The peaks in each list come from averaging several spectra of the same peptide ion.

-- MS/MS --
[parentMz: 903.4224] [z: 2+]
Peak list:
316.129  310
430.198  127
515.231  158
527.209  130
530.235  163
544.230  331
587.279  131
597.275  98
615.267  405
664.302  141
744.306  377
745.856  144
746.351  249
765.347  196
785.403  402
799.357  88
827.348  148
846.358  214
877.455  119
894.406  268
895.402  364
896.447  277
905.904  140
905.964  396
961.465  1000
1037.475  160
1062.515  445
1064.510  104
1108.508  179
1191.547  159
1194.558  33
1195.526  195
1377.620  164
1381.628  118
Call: WELDAETPVTMEGTAR, high, 99%
Mods: none
Chemical formula: C77H120N20O28S
Matched intensity: 58%
Peak labels:
ion	m/z
b2	316.129
b4	544.230
y11-H2O++	587.279
b5-H2O	597.275
b5	615.267
y6	664.302
b6	744.306
y14++	745.856
y14++ iso1	746.351
y7	765.347
b7-H2O	827.348
prec-H2O++	894.406
y9	961.465
y10	1062.515
y11	1191.547
y13	1377.620

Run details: organism=Zea mays. These are CID spectra.